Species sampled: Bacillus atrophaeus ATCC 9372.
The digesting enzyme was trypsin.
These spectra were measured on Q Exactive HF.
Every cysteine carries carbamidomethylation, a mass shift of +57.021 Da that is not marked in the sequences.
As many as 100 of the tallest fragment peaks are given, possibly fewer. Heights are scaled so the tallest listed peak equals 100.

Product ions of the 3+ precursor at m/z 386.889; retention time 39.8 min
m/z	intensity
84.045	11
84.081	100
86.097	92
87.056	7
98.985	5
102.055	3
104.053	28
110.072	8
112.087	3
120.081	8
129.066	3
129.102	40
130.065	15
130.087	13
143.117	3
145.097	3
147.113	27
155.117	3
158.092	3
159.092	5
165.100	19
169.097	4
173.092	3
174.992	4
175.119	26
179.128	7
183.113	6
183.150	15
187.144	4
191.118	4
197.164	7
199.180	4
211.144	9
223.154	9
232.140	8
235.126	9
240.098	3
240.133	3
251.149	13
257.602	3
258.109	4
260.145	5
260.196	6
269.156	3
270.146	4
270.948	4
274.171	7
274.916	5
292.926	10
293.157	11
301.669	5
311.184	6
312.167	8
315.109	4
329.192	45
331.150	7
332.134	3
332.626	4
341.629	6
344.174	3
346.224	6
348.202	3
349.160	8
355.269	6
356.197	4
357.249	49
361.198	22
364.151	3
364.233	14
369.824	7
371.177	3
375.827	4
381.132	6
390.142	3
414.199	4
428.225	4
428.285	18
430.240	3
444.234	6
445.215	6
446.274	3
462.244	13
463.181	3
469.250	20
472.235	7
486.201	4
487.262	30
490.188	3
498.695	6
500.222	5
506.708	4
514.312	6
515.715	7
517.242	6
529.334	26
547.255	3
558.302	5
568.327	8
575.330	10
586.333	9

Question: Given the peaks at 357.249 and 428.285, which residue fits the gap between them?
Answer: Between the peaks lies a gap of 71.036, matching alanine (A), for which the residue mass is 71.037.

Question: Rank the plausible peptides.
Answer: MKEQITAPIK
Match confidence: almost certain
Not ruled out: none

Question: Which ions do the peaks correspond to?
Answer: y1 147.113, y2 260.196, y3 357.249, y3++ 179.128, y4 428.285, y5 529.334, y9++ 514.312, b2 260.145, b4 517.242, y1-H2O 129.102, y1-NH3 130.087, b3-H2O 371.177, b4-NH3 500.222, internal-TAP 270.146, E-H2O immonium 84.045, K-NH3 immonium 84.081, L/I immonium 86.097, E immonium 102.055, M immonium 104.053
Likely interfering peptide: NPHIIVGTPGR (3+), giving y1 175.119, y2 232.140, y3 329.192, b3 349.160, y4 430.240, b4 462.244, y5 487.262, b5 575.330, y6 586.333